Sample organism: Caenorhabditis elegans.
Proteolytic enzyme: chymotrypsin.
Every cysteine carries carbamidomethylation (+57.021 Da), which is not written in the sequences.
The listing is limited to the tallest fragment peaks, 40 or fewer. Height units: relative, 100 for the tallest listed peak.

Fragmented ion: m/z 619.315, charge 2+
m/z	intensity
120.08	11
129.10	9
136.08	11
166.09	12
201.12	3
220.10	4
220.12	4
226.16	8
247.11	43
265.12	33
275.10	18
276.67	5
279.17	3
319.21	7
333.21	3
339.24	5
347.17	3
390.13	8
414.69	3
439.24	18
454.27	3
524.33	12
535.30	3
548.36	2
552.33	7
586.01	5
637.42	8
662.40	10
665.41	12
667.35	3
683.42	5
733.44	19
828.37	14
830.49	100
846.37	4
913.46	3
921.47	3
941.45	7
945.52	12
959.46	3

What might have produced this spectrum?
#1 EYDPANRLLF - secure

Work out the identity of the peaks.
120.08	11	imm F
129.10	9	?
136.08	11	imm Y
166.09	12	y1
201.12	3	?
220.10	4	?
220.12	4	?
226.16	8	?
247.11	43	?
265.12	33	a2
275.10	18	b2-H2O
276.67	5	?
279.17	3	y2
319.21	7	?
333.21	3	?
339.24	5	?
347.17	3	?
390.13	8	b3-H2O
414.69	3	b7-H2O 2+
439.24	18	int. PANR
454.27	3	?
524.33	12	?
535.30	3	?
548.36	2	y4
552.33	7	int. PANRL
586.01	5	?
637.42	8	?
662.40	10	y5
665.41	12	int. PANRLL
667.35	3	?
683.42	5	?
733.44	19	y6
828.37	14	b7-H2O
830.49	100	y7
846.37	4	b7
913.46	3	?
921.47	3	?
941.45	7	b8-H2O
945.52	12	y8
959.46	3	b8

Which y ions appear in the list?
y1, y2, y4, y5, y6, y7 and y8.

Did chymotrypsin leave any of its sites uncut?
Number missed: 3, directly after Y2, L8 and L9.

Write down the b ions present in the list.
b7 and b8.